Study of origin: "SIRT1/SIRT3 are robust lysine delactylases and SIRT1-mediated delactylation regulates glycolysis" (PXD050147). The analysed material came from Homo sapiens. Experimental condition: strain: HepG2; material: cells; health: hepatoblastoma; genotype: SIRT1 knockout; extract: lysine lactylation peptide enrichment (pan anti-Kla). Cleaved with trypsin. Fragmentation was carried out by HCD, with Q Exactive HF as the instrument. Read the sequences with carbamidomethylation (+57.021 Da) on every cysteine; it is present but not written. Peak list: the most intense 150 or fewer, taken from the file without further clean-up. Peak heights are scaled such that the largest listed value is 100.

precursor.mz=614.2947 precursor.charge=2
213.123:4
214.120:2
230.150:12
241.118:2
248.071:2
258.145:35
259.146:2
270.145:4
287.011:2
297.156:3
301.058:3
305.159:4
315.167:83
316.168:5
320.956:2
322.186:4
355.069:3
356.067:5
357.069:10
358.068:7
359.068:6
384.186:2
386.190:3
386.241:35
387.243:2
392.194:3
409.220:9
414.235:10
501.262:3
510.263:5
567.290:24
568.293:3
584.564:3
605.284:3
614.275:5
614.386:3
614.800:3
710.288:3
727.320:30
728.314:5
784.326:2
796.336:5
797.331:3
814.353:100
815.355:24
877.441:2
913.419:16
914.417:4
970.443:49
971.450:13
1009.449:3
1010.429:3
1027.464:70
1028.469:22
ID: K(lac)GGVSCGTSFR - 0.75
Precursor neutral mass: 1226.575 Da
Ion assignments: 214.120 = GGV internal, 230.150 = a2, 241.118 = b2-NH3, 248.071 = SC internal, 258.145 = b2, 259.146 = b2 iso1, 297.156 = b3-H2O, 305.159 = y2-NH3, 315.167 = b3, 316.168 = b3 iso1, 322.186 = y2, 386.241 = a4, 387.243 = a4 iso1, 392.194 = y3-NH3, 409.220 = y3, 414.235 = b4, 501.262 = b5, 510.263 = y4, 567.290 = y5, 568.293 = y5 iso1, 605.284 = precursor-H2O++, 710.288 = y6-NH3, 727.320 = y6, 796.336 = y7-H2O, 814.353 = y7, 815.355 = y7 iso1, 913.419 = y8, 914.417 = y8 iso1, 970.443 = y9, 971.450 = y9 iso1, 1009.449 = y10-H2O, 1010.429 = y10-NH3, 1027.464 = y10, 1028.469 = y10 iso1